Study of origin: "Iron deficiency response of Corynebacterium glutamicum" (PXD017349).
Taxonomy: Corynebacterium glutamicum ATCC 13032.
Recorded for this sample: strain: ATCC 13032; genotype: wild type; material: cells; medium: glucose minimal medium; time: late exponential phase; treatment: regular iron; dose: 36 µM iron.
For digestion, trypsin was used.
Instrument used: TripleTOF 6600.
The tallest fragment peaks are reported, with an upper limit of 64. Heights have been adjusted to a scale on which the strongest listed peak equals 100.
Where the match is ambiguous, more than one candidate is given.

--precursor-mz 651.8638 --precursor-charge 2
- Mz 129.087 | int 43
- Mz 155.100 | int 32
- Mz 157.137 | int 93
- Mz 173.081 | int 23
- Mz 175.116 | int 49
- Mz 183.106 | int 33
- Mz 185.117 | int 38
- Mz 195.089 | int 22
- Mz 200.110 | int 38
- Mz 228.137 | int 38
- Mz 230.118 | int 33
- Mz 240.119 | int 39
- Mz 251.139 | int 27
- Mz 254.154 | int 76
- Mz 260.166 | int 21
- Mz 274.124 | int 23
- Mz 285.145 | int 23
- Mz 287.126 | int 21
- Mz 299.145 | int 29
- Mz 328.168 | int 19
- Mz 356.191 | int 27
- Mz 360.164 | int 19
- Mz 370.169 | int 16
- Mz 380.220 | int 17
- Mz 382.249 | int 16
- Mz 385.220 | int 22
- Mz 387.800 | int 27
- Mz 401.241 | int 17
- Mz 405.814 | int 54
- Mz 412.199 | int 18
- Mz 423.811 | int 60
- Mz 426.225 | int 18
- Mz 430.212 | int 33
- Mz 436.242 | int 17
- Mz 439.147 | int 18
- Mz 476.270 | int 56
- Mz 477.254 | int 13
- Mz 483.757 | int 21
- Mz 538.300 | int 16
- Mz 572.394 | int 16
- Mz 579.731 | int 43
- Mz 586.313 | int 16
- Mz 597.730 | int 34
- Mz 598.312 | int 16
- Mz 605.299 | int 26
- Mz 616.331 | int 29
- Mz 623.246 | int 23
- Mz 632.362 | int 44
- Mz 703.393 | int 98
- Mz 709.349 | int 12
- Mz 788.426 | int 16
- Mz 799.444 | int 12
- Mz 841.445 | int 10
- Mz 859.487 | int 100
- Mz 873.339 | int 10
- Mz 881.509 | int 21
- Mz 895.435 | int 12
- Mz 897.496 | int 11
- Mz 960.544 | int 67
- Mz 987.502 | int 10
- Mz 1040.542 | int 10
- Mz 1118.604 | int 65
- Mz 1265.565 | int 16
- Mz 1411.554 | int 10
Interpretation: ALSATGVAGVAMVR - 99%
Modified residues: none
Calculated monoisotopic mass: 1301.7126 Da
Precursor mass error: +0.4 ppm
Bond coverage: 7 of 13
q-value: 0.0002
From protein: Thiamine-phosphate synthase (thiE, Q8NNY9)
Protein positions: 183-196
Measured neutral mass: 1301.713 Da
Annotated peaks: [(859.487, "y(9)"), (703.393, "y(7)"), (157.137, "a(2)"), (254.154, "b(3)-H2O"), (960.544, "y(10)"), (1118.604, "y(12)"), (476.270, "y(4)"), (175.116, "y(1)"), (632.362, "y(6)"), (228.137, "internal GVA")]